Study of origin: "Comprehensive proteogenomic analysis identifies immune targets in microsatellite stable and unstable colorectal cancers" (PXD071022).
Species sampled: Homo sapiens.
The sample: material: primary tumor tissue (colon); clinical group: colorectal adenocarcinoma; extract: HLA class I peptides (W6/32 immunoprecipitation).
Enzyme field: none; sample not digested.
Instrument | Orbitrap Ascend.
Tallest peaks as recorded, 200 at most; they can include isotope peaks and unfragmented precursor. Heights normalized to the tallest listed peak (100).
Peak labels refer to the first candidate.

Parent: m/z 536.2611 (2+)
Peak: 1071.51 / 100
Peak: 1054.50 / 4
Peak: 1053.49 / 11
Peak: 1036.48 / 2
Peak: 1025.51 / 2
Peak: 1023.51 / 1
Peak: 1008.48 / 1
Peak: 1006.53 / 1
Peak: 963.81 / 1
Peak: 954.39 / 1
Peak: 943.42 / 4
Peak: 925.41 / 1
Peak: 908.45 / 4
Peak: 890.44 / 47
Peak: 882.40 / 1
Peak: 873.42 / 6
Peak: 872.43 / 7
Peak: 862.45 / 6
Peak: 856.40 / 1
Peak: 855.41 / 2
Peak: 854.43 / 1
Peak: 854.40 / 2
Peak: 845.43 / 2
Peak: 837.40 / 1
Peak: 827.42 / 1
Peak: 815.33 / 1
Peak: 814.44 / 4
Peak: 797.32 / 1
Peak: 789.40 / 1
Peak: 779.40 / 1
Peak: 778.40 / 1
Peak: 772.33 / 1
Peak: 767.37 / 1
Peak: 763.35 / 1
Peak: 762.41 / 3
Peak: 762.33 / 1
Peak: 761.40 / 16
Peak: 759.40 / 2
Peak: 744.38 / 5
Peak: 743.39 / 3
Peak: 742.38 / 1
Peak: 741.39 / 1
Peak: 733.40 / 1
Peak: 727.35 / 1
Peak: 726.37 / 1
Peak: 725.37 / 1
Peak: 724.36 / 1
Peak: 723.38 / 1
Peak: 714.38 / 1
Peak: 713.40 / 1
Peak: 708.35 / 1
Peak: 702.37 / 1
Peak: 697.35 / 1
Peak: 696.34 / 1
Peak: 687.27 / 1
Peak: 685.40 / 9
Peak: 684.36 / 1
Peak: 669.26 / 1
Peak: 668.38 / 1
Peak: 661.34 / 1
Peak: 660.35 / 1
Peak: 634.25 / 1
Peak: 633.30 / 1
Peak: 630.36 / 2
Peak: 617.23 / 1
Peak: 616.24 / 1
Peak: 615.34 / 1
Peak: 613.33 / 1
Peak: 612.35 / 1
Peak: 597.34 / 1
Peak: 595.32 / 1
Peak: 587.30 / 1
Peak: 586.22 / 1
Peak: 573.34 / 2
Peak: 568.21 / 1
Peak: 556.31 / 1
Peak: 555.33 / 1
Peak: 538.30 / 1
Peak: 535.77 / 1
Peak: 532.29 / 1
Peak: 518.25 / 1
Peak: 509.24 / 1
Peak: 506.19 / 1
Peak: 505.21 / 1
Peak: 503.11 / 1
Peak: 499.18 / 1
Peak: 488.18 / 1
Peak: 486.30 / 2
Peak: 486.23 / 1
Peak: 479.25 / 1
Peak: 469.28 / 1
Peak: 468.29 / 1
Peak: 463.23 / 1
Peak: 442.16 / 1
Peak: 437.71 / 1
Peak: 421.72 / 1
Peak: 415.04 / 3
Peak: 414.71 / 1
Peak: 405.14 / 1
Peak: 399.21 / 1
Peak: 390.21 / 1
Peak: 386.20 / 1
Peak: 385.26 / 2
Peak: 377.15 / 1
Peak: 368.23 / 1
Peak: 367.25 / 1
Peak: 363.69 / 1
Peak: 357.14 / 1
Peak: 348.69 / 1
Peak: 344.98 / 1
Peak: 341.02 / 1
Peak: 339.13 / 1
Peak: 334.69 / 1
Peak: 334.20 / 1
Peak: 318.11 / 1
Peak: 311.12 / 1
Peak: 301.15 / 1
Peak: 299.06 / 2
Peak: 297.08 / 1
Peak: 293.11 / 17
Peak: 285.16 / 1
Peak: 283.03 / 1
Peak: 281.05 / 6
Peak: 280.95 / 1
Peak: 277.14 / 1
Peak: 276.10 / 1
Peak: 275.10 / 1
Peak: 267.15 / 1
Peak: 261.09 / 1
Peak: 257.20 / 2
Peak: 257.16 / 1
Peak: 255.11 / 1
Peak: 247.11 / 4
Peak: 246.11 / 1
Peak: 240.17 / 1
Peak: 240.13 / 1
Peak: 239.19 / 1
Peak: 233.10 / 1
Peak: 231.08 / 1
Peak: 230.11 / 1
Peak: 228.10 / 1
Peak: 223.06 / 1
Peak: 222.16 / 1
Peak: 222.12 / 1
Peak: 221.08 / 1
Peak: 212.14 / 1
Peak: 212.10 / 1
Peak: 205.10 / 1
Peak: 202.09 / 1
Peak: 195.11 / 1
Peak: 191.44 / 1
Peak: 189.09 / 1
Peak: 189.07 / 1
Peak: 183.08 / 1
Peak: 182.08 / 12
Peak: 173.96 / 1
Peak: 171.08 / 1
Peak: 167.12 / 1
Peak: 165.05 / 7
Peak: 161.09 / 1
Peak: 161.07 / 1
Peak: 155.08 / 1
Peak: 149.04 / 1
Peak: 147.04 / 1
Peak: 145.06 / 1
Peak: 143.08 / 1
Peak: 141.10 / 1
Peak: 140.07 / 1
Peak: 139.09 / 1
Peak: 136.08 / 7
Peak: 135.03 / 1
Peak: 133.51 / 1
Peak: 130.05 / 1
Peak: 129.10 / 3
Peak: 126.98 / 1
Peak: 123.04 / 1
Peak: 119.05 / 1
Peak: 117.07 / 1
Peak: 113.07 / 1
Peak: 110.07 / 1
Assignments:
m/z 182.08: y_1 +Y
m/z 311.12: y_2 +E
m/z 442.16: y_3 +M
m/z 499.18: y_4 +G
m/z 586.22: y_5 +S
m/z 687.27: y_6 +T
m/z 815.33: y_7 +Q
m/z 943.42: y_8 +K
m/z 257.20: b_2 +KK
m/z 385.26: b_3 +Q
m/z 486.30: b_4 +T
m/z 573.34: b_5 +S
m/z 630.36: b_6 +G
m/z 761.40: b_7 +M
m/z 890.44: b_8 +E
m/z 293.11: y_2-H2O
m/z 568.21: y_5-H2O
m/z 669.26: y_6-H2O
m/z 797.32: y_7-H2O
m/z 925.41: y_8-H2O
m/z 239.19: b_2-H2O
m/z 240.17: b_2-NH3
m/z 367.25: b_3-H2O
m/z 368.23: b_3-NH3
m/z 468.29: b_4-H2O
m/z 469.28: b_4-NH3
m/z 555.33: b_5-H2O
m/z 556.31: b_5-NH3
m/z 612.35: b_6-H2O
m/z 613.33: b_6-NH3
m/z 743.39: b_7-H2O
m/z 744.38: b_7-NH3
m/z 872.43: b_8-H2O
m/z 873.42: b_8-NH3
m/z 733.40: a_7
m/z 862.45: a_8
m/z 1071.51: parent
m/z 117.07: internal SG-CO
m/z 145.06: internal SG
m/z 161.07: internal GM-CO
m/z 161.09: internal TS-CO
m/z 171.08: internal TS-H2O
m/z 189.07: internal GM
m/z 189.09: internal TS
m/z 212.10: internal QT-H2O
m/z 228.10: internal TSG-H2O
m/z 230.11: internal QT
m/z 233.10: internal ME-CO
m/z 246.11: internal TSG
m/z 257.16: internal KQ
m/z 261.09: internal ME
m/z 276.10: internal SGM
m/z 318.11: internal GME
m/z 377.15: internal TSGM
m/z 405.14: internal SGME
m/z 136.08: imm. Y
Interpretation: KKQTSGMEY (firm, 99%)
Mass error: +0.9 ppm | Share of listed intensity explained: 69% | Cleavages seen: 8 of 8 | Organism: Homo sapiens